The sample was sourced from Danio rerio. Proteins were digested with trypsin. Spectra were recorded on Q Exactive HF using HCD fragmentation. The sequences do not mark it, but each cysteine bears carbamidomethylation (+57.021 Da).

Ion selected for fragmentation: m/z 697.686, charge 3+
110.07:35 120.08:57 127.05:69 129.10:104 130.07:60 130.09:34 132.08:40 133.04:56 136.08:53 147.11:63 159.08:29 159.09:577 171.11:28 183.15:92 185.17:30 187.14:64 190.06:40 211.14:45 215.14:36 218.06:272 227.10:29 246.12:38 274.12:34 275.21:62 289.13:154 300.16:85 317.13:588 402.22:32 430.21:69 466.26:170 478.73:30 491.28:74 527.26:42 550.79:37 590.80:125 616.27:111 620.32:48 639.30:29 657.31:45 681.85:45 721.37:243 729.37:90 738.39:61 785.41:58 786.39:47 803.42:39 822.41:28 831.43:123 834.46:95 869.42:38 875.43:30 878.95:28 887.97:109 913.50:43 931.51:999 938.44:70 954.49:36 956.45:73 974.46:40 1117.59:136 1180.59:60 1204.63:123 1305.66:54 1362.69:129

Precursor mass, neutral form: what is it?
The value is 2090.036 Da, the product of (m/z − 1.00728) and 3.

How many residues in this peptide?
19 residues long.

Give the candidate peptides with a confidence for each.
  CGVIGEIGTSWPITESEKK [99%]

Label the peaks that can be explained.
y1 (147.11); y2 (275.21); y4 (491.28); y5 (620.32); y6 (721.37); y7 (834.46); y8 (931.51); y8^2+ (466.26); y9 (1117.59); y10 (1204.63); y11 (1305.66); y12 (1362.69); y12^2+ (681.85); y13^2+ (738.39); y15^2+ (831.43); y16^2+ (887.97); b2 (218.06); b3 (317.13); b4 (430.21); b6 (616.27); b7 (729.37); b8 (786.39); b10 (974.46); y1-H2O (129.10); y1-NH3 (130.09); y8-H2O (913.50); y9-NH3^2+ (550.79); y15-H2O^2+ (822.41); y16-H2O^2+ (878.95); b9-H2O (869.42); b10-H2O (956.45); a1 (133.04); a2 (190.06); a3 (289.13); a4 (402.22); internal-GT (159.08); internal-IG (171.11); internal-PI-CO (183.15); internal-IT-CO (187.14); internal-PI (211.14); internal-IT (215.14); internal-SW-CO (246.12); internal-SW (274.12); internal-IGE (300.16); internal-PITESE (657.31); imm W (159.09)

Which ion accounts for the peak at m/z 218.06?
m/z 218.06 corresponds to b2, i.e. the first 2 residues (CG), charge 1+.